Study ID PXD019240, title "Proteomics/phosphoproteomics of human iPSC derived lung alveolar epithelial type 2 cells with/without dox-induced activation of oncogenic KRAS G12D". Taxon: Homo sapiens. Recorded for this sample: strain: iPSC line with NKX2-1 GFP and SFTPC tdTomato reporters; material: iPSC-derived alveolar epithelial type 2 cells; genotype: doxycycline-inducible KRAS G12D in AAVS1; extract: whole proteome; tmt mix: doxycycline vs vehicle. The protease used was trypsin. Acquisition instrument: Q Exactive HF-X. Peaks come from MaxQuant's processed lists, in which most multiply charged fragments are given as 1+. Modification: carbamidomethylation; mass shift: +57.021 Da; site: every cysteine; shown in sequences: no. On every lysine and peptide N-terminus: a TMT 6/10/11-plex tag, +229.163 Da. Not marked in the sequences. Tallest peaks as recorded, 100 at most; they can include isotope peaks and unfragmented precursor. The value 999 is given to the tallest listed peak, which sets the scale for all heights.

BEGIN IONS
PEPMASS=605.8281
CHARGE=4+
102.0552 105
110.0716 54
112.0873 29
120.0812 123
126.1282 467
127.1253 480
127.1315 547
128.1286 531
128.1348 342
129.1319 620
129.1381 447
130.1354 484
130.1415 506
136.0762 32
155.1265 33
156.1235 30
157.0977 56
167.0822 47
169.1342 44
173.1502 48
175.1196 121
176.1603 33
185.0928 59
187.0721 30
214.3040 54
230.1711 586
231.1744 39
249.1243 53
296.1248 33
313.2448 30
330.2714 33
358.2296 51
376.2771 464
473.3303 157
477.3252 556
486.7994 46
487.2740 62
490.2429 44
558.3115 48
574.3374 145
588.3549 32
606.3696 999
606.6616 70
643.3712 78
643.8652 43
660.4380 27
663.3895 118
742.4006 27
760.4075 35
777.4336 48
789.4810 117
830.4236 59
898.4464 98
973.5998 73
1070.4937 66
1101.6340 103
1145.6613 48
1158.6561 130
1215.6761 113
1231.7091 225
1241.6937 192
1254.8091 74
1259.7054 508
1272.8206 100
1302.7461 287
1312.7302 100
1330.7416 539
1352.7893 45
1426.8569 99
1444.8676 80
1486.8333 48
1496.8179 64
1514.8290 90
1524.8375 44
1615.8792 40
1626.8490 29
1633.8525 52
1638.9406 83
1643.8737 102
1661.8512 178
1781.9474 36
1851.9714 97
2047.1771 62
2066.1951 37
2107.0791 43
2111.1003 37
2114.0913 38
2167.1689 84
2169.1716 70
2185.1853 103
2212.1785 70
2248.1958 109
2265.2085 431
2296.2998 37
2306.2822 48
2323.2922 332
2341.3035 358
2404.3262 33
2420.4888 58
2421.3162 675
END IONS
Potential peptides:
  QEAGKEGTAPSENGETK: 0.99
Modified residues: only the fixed ones
Monoisotopic mass: 2419.2799 Da
Precursor error: +1.4 ppm
Intensity explained: 58%
Bonds covered: 13 of 16
Protein: High mobility group nucleosome-binding domain-containing protein 3 (HMGN3, Q15651)
Protein positions: 68-84
Protein's organism: Homo sapiens
Neutral mass: 2419.283 Da
Peak annotations:
ion	m/z
reporter ion	129.1319
tag ion	230.1711
y2	477.3252
reporter ion	127.1315
b9	1330.7416
reporter ion	128.1286
b8	1259.7054
reporter ion	130.1415
reporter ion	130.1354
reporter ion	127.1253
reporter ion	126.1282
y1	376.2771
reporter ion	129.1381
reporter ion	128.1348
a9	1302.7461
a8	1231.7091
b8-18	1241.6937
b7	1158.6561
y4	663.3895
imm(E)	102.0552
b6	1101.6340
b12	1643.8737
b9-18	1312.7302
b11	1514.8290
b11-18	1496.8179
b2	487.2740
b1	358.2296
y5	777.4336
a11	1486.8333
b3	558.3115
b5^2	486.7994
a12	1615.8792
tag ion iso1	231.1744
y5-17	760.4075
y3-18	588.3549
b12-17	1626.8490